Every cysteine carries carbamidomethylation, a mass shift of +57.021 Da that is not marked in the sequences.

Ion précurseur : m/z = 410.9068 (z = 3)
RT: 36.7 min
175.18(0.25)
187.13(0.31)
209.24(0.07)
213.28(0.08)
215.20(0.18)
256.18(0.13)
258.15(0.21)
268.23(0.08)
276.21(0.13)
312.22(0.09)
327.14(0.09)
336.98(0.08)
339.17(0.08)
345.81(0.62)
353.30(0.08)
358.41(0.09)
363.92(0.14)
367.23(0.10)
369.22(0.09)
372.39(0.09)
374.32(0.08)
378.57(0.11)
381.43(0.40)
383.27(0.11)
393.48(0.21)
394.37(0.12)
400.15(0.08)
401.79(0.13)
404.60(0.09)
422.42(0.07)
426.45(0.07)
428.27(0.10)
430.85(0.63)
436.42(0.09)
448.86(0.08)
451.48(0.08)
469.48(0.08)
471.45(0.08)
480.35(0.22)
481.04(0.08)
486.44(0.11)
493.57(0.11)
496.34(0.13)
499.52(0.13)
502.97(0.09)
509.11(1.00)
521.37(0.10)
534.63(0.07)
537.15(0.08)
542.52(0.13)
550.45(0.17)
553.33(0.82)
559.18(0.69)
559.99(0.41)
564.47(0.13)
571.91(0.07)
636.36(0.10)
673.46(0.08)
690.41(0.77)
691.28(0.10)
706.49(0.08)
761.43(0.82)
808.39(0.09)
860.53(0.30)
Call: LTGVVAHGLAHR
Confidence in the match: near certain
Could also be: none found
Mods: none
Mass error: -0.6 ppm
Share of listed intensity explained: 62%
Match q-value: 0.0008
Protein: Hemoglobin subunit beta-1-like (LOC110078124, A0A6J0TGC1)
Residues: 134-145
Taxon: Pogona vitticeps
Order not fixed by the main ion series: none
Assigned peaks:
y1 +R 175.18
y2 +H 312.22
y3 +A 383.27
y4 +L 496.34
y5 +G 553.33
y6 +H 690.41
y6^2+ 345.81
y7 +A 761.43
y7^2+ 381.43
y8 +V 860.53
y8^2+ 430.85
y9^2+ +V 480.35
y10^2+ +G 509.11
y11^2+ +T 559.18
b2 +LT 215.20
y6-17 673.46
y9-18^2+ 471.45
b4-18 353.30
b10-18^2+ 451.48
a2 187.13
y6 isotope 691.28

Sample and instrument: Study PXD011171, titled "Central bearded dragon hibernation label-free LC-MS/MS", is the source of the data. Source organism: Pogona vitticeps. The proteins underwent trypsin digestion. The measurements were made on Orbitrap Fusion Lumos. MS2 resolution: low (0.5 m/z tolerance).